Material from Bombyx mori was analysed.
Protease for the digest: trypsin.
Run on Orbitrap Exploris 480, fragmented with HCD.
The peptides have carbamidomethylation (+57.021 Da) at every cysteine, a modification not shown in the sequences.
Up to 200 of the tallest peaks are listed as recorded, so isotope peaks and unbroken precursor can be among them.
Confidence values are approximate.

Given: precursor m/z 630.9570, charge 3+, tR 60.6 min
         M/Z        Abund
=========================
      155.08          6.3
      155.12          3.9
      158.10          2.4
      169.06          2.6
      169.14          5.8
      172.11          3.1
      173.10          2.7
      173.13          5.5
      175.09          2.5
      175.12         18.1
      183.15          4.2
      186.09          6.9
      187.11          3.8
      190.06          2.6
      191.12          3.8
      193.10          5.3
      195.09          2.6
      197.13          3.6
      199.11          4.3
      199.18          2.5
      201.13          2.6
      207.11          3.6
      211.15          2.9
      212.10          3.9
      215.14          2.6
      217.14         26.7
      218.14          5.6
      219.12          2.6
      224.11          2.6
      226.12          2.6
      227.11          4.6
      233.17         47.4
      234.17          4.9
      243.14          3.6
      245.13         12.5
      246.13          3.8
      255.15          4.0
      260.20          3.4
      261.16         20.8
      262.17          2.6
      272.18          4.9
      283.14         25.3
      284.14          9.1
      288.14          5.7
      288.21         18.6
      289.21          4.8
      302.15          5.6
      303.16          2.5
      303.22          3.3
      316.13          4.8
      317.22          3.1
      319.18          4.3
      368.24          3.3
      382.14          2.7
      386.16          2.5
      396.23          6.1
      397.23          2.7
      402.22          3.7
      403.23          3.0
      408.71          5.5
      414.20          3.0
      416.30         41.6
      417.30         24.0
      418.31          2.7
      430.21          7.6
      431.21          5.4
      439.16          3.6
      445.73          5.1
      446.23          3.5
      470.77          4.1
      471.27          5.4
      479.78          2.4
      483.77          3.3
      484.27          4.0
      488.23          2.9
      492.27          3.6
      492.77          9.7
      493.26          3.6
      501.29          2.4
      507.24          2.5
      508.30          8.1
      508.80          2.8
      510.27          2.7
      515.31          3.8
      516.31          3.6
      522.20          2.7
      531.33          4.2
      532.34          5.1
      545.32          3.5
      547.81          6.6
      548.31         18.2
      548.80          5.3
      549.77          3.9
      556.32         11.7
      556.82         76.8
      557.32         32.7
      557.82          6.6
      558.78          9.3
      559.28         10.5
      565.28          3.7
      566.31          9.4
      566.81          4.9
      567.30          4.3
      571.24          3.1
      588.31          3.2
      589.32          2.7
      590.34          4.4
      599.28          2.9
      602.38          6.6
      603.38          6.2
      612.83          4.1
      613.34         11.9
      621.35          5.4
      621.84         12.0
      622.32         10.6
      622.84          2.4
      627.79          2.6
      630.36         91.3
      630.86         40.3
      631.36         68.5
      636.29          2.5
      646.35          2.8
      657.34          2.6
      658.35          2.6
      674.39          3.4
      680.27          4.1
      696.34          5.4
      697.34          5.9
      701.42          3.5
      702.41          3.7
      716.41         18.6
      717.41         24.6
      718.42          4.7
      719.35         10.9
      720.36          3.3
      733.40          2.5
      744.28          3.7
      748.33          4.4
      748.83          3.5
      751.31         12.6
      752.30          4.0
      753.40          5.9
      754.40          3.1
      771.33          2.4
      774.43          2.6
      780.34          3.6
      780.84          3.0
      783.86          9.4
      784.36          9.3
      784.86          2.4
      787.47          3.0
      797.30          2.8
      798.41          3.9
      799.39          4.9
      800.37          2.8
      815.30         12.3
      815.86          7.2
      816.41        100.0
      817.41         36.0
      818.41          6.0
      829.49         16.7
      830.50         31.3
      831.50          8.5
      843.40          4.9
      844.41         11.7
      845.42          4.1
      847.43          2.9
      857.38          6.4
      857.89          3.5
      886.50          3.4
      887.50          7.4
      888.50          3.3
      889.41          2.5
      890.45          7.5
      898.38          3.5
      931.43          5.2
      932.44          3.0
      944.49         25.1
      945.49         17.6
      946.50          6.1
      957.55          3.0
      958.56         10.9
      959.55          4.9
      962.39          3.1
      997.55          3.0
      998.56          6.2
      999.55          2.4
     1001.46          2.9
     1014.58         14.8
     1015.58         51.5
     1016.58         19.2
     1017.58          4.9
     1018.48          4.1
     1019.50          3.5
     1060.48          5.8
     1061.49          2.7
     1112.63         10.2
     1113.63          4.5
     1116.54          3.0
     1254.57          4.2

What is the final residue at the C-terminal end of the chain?
Arginine, symbol R.

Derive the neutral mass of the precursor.
Mass (neutral) 1889.849 Da, computed as (m/z − 1.00728) × 3.

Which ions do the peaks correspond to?
y1-17 = 158.10, y1 = 175.12, y3^2 = 226.12, a2 = 233.17, a2 M+1 = 234.17, b2 = 261.16, b2 M+1 = 262.17, y4^2 = 283.14, internal-HED = 382.14, y7^2 = 408.71, y4 = 565.28, y10^2 = 599.28, y11^2 = 627.79, y6 = 719.35, y6 M+1 = 720.36, y14-64^2 = 748.33, y14-64^2 M+1 = 748.83, y14-18^2 = 771.33, y14^2 = 780.34, y14^2 M+1 = 780.84, y15-64^2 = 783.86, y15-64^2 M+1 = 784.36, y15-64^2 M+2 = 784.86, y7-18 = 798.41, y15^2 = 815.86, y7 = 816.41, y7 M+1 = 817.41, y7 M+2 = 818.41, y8 = 931.43, y9 = 1060.48, y11 = 1254.57

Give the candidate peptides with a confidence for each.
LFAGTM[+15.9949]GHEDPPGNFER
Match probability: 0.99
Likely interfering peptide: FPGQLNADLRK (2+), giving b2 = 245.13, b3 = 302.15, y2 = 303.22, y3 = 416.30, b4 = 430.21, y4 = 531.33, b6 = 657.34, y6 = 716.41, y7 = 829.49, b8 = 843.40, y9 = 1014.58